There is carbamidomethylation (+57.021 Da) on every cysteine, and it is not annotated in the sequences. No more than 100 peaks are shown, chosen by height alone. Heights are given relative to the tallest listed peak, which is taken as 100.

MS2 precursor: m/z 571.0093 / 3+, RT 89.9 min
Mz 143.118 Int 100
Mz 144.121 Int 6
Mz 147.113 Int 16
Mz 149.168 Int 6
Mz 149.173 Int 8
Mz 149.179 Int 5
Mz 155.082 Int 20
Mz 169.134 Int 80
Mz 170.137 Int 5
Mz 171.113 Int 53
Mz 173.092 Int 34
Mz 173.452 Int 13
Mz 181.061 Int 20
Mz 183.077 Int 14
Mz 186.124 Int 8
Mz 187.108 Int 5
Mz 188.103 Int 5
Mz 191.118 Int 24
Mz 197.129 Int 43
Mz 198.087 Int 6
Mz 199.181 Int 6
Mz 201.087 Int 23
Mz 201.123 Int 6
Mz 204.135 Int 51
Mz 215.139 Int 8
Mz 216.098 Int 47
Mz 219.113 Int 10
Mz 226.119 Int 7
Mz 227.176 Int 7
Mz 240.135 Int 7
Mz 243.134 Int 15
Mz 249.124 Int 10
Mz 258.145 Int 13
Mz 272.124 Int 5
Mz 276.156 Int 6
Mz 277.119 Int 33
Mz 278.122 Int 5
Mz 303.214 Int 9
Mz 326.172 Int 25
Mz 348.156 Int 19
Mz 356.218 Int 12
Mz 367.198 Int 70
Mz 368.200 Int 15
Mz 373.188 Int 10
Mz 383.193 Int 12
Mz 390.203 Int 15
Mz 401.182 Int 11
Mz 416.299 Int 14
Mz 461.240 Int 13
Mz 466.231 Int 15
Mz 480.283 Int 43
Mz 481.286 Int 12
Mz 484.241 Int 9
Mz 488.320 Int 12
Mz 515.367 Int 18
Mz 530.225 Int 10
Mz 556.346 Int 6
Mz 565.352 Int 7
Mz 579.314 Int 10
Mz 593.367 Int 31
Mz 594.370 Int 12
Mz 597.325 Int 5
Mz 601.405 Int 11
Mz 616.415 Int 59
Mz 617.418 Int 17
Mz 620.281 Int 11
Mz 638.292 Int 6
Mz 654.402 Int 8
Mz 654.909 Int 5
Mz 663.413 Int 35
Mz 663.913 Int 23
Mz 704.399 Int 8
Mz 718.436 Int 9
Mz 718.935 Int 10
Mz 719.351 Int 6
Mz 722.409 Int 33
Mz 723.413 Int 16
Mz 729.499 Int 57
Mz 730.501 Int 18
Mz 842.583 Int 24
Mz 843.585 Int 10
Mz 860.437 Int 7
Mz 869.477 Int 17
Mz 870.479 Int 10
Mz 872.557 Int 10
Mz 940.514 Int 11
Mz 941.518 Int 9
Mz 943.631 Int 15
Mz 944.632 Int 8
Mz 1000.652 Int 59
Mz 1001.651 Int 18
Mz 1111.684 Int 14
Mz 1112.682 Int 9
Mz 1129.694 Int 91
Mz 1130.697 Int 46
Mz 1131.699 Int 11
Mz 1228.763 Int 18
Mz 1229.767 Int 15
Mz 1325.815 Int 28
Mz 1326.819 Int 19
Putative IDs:
* AVSQPVEGTILTVIRK (0.99)
Modifications: none; Intensity explained: 61%; Cleavages seen: 14 of 15; Protein match: DAK2 domain fusion protein YloV (degV, D5REZ9); Taxon: Fusobacterium nucleatum; Order not shown by the fragments: A1-V2
Annotated peaks: 143.118 a2 | 144.121 a2 M+1 | 147.113 y1 | 169.134 PV-28 internal | 170.137 PV-28 internal M+1 | 171.113 b2 | 187.108 VS internal | 188.103 SQ-28 internal | 197.129 PV internal | 198.087 SQ-18 internal | 199.181 IL-28 internal | 201.123 TV internal | 215.139 TI internal | 216.098 SQ internal | 226.119 QP internal | 227.176 IL internal | 240.135 b3-18 | 258.145 b3 | 303.214 y2 | 326.172 PVE internal | 383.193 PVEG internal | 416.299 y3 | 466.231 b5-17 | 484.241 PVEGT internal | 515.367 y4 | 556.346 y10-18^2+ | 565.352 y10^2+ | 597.325 PVEGTI internal | 616.415 y5 | 617.418 y5 M+1 | 654.402 y12-18^2+ | 654.909 y12-18^2+ M+1 | 663.413 y12^2+ | 663.913 y12^2+ M+1 | 718.436 y13-18^2+ | 718.935 y13-18^2+ M+1 | 729.499 y6 | 730.501 y6 M+1 | 842.583 y7 | 843.585 y7 M+1 | 943.631 y8 | 944.632 y8 M+1 | 1000.652 y9 | 1001.651 y9 M+1 | 1111.684 y10-18 | 1112.682 y10-18 M+1 | 1129.694 y10 | 1130.697 y10 M+1 | 1131.699 y10 M+2 | 1228.763 y11 | 1229.767 y11 M+1 | 1325.815 y12 | 1326.819 y12 M+1
Further peaks fit a co-eluting peptide: EAAFEILYGK (2+, m/z 570.80): 201.087 b2 | 204.135 y2 | 272.124 b3 | 367.198 y3 | 480.283 y4 | 593.367 y5 | 722.409 y6 | 869.477 y7 | 940.514 y8

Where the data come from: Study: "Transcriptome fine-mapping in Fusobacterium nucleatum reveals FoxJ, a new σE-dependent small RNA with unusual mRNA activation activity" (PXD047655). This sample is of Fusobacterium nucleatum subsp. nucleatum ATCC 23726 origin. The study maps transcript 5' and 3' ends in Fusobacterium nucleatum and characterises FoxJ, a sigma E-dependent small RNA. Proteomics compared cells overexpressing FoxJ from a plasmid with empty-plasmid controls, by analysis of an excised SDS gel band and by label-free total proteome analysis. The sample: strain: ATCC 23726; material: cells; genome: NZ_CP028109.1. Cleaved with trypsin. Which instrument and fragmentation? Orbitrap Fusion and HCD.